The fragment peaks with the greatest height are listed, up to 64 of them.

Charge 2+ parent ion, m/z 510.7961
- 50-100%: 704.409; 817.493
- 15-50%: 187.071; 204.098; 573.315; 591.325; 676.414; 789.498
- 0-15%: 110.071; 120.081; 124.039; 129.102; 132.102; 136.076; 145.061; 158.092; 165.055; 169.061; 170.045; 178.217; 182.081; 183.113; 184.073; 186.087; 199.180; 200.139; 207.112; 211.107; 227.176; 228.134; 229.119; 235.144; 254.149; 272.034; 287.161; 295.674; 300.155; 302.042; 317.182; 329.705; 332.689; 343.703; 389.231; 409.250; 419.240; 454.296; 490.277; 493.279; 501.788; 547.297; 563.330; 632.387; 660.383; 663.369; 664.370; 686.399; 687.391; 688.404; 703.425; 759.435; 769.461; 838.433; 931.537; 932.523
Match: RVYATILNA (confidence 0.99)
Theoretical neutral mass: 1019.5764 Da; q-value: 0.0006; Species: Homo sapiens; Order not fixed by the main ion series: R1-Y3
Annotated peaks: 136.076 [immonium Y], 186.087 [y2-H2O], 187.071 [y2-NH3], 199.180 [internal IL-CO], 200.139 [internal LN-CO], 204.098 [y2], 227.176 [internal IL], 228.134 [internal LN], 287.161 [b5-H2O++], 300.155 [y3-NH3], 317.182 [y3], 343.703 [b6-H2O++], 409.250 [b7++], 419.240 [b3], 490.277 [b4], 501.788 [precursor-H2O++], 563.330 [a5], 573.315 [b5-H2O], 591.325 [b5], 676.414 [a6], 686.399 [b6-H2O], 704.409 [b6], 789.498 [a7], 817.493 [b7], 931.537 [b8]

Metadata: The sample was obtained from Homo sapiens. Sample conditions: extract: HLA-I bound peptides (immunoprecipitation). The workflow contained no protease digestion step. Acquired on Orbitrap Fusion Lumos with HCD.